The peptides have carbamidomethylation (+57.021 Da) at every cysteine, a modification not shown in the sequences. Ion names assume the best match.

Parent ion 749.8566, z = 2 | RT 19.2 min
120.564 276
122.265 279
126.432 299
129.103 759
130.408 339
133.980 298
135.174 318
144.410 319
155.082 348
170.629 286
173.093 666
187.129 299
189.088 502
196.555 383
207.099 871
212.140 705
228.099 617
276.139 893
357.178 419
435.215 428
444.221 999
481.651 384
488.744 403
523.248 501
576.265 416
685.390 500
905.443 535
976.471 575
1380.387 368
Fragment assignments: y8+ = 905.443 | y1-H2O+ = 129.103 | y8-H2O++ = 444.221 | b5-H2O+ = 576.265
What it could be:
1) KNGMYDNRSSAQK	60%
Neutral mass: 1497.699 Da

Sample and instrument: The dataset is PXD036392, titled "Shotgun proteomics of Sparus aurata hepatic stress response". This sample is of Sparus aurata origin. Sample conditions: material: liver; trial: overcrowding; time: 54 days. Digestion enzyme: trypsin. The instrument used was Q Exactive.